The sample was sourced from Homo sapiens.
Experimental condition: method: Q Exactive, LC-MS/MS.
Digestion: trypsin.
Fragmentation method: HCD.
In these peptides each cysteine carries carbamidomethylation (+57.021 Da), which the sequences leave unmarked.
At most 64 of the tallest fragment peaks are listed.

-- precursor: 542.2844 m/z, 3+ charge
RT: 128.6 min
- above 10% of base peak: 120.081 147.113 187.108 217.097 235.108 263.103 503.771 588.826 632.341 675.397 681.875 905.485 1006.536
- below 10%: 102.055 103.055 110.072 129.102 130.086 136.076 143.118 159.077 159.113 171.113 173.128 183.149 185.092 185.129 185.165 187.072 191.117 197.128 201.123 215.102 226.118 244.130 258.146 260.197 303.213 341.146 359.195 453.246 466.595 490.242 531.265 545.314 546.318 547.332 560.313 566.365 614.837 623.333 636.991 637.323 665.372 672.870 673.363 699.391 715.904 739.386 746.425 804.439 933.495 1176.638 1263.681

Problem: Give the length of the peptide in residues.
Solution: Length: 14 residues.

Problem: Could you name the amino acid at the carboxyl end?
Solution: Lysine [K].

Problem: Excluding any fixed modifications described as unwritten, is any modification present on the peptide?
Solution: The answer is no.

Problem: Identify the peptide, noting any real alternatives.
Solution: FDVSGLTTEQMLRK [confident]

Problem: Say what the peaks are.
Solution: 147.113 = y1 +K; 303.213 = y2 +R; 547.332 = y4 +ML; 675.397 = y5 +Q; 804.439 = y6 +E; 905.485 = y7 +T; 453.246 = y7++; 1006.536 = y8 +T; 503.771 = y8++; 560.313 = y9++ +L; 1176.638 = y10 +G; 588.826 = y10++; 1263.681 = y11 +S; 632.341 = y11++; 681.875 = y12++ +V; 739.386 = y13++ +D; 263.103 = b2 +FD; 129.102 = y1-H2O; 130.086 = y1-NH3; 623.333 = y11-H2O++; 672.870 = y12-H2O++; 673.363 = y12-NH3++; 235.108 = a2; 143.118 = internal GL-CO; 159.113 = internal VS-CO; 171.113 = internal GL; 187.108 = internal VS; 215.102 = internal DV; 226.118 = internal VSG-H2O; 244.130 = internal VSG; 258.146 = internal SGL; 359.195 = internal SGLT; 102.055 = E immonium; 120.081 = F immonium

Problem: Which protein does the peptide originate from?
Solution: Exopolyphosphatase PRUNE1 (PRUNE1, Q86TP1), residues 223 to 236.